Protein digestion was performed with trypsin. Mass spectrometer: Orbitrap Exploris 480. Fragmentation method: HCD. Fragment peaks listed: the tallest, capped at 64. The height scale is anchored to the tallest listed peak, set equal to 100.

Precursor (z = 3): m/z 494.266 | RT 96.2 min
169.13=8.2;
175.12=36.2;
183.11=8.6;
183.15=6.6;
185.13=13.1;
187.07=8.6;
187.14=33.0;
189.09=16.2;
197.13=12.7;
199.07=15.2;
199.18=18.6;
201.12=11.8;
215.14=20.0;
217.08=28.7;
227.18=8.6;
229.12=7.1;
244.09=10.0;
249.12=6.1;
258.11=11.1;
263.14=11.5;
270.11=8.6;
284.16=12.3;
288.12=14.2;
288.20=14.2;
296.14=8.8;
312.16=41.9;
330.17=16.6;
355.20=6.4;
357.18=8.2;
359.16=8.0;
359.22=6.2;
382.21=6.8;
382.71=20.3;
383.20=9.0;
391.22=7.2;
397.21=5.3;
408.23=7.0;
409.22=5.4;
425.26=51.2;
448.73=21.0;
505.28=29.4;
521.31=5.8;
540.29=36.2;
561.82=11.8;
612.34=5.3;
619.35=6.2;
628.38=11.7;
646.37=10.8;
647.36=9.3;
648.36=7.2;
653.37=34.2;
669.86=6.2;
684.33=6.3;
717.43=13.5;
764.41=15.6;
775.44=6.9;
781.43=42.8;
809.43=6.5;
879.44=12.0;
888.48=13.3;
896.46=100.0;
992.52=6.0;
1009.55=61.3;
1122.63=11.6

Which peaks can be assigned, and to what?
175.12: y_1; 288.20: y_2; 425.26: y_3; 540.29: y_4; 653.37: y_5; 781.43: y_6; 391.22: y_6 2+; 896.46: y_7; 448.73: y_7 2+; 1009.55: y_8; 505.28: y_8 2+; 1122.63: y_9; 561.82: y_9 2+; 612.34: y_10 2+; 669.86: y_11 2+; 258.11: b_3; 359.16: b_4; 408.23: y_3-NH3; 764.41: y_6-NH3; 382.21: y_6-H2O 2+; 382.71: y_6-NH3 2+; 879.44: y_7-NH3; 992.52: y_8-NH3; 187.07: internal-AD; 187.14: internal-TL-CO; 189.09: internal-DT-CO; 197.13: internal-TL-H2O; 199.07: internal-DT-H2O; 199.18: internal-LL-CO; 201.12: internal-LD-CO; 215.14: internal-TL; 217.08: internal-DT; 227.18: internal-LL; 229.12: internal-LD; 244.09: internal-DQ; 270.11: internal-ADT-H2O; 288.12: internal-ADT; 312.16: internal-DTL-H2O; 330.17: internal-DTL; 357.18: internal-LDQ

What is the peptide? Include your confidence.
AADTLLDQLDHLR
Probability: 99%
Other contenders: none